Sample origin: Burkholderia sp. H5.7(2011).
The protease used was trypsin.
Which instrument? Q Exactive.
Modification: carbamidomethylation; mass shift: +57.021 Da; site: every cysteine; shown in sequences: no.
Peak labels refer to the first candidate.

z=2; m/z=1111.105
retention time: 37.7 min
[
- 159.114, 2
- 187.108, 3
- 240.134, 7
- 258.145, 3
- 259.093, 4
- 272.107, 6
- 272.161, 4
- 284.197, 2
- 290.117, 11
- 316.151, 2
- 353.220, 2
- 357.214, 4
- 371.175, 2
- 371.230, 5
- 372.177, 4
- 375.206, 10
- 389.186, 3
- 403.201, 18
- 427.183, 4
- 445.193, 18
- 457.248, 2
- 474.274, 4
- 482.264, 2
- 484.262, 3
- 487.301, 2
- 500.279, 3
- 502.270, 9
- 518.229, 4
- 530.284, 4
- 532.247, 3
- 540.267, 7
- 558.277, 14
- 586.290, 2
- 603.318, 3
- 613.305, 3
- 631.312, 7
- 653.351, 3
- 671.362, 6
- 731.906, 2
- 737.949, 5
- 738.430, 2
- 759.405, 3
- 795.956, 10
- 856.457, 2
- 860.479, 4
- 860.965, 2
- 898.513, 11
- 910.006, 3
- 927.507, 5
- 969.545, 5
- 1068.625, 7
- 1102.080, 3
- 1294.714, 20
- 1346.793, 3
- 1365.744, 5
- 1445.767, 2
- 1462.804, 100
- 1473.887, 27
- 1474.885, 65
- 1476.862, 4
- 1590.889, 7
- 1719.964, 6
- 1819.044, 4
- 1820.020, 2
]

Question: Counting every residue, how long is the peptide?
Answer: Length: 22 residues.

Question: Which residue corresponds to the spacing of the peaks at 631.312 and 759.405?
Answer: Observed 128.093, residue mass 128.095, matched to lysine (K).

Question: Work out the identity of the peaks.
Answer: 487.30 is y5, 898.51 is y9, 969.55 is y10, 1068.63 is y11, 1294.71 is y13, 1365.74 is y14, 1462.80 is y15, 731.91 is y15²⁺, 1590.89 is y16, 795.96 is y16²⁺, 1719.96 is y17, 860.48 is y17²⁺, 910.01 is y18²⁺, 290.12 is b3, 403.20 is b4, 502.27 is b5, 631.31 is b6, 759.41 is b7, 856.46 is b8, 927.51 is b9, 1445.77 is y15-NH3, 272.11 is b3-H2O, 484.26 is b5-H2O, 613.31 is b6-H2O, 653.35 is b13-H2O²⁺, 375.21 is a4, 474.27 is a5, 603.32 is a6, 1102.08 is precursor-H2O²⁺, 240.13 is int EK-H2O, 258.15 is int EK, 272.16 is int SAI, 284.20 is int AIV, 357.21 is int VEK, 371.23 is int SAIV

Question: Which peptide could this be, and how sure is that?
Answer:
1) MSAIVEKPAPEVAPSNLGVVGR - 99%

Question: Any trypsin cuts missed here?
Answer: No.

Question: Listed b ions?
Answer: b3, b4, b5, b6, b7, b8 and b9.

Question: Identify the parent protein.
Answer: UTP--glucose-1-phosphate uridylyltransferase (VL15_06475, A0A0J5XEN3, Burkholderia cepacia), residues 186 to 207; it is shared, with other genes numbering 12.

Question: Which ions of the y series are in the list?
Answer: y5, y9, y10, y11, y13, y14, y15, y16, y17 and y18.